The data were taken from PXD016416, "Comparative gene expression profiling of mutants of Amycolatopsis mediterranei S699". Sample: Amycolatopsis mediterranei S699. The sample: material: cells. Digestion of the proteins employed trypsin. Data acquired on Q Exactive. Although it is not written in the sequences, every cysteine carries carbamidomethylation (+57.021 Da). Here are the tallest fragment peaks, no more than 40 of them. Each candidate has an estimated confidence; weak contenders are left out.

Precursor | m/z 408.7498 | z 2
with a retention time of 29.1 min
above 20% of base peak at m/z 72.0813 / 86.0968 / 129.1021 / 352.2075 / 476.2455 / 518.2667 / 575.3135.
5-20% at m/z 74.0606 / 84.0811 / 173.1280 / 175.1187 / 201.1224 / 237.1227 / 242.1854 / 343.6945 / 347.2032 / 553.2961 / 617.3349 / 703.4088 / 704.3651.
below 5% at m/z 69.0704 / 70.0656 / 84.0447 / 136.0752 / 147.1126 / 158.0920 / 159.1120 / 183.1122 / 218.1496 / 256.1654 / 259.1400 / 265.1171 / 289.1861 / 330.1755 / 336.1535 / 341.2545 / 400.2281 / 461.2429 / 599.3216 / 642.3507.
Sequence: IKVEATR (confidence 99%)
Modifications: none
Molecular formula: C35H65N11O11
Theoretical neutral mass: 815.4865 Da
Precursor mass error: -1.8 ppm
Explained intensity: 54%
Bonds covered: 5 of 6
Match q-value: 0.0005
Protein match: threonine ammonia-lyase (RAM_44045, A0A9R0UDT4)
Order not shown by the fragments: A5-T6
Peak annotations: 72.0813 imm(V); 74.0606 imm(T); 84.0447 imm(E-H2O); 84.0811 imm(K-NH3); 86.0968 imm(L/I); 158.0920 y1-NH3; 175.1187 y1; 242.1854 b2; 259.1400 y2-NH3; 330.1755 y3-NH3; 341.2545 b3; 343.6945 y6-NH3++; 347.2032 y3; 352.2075 y6++; 476.2455 y4; 575.3135 y5; 703.4088 y6
Probable co-eluting peptide: ISVGGQTR (2+, m/z 409.23): 201.1224 b2; 461.2429 y4; 518.2667 y5; 617.3349 y6; 704.3651 y7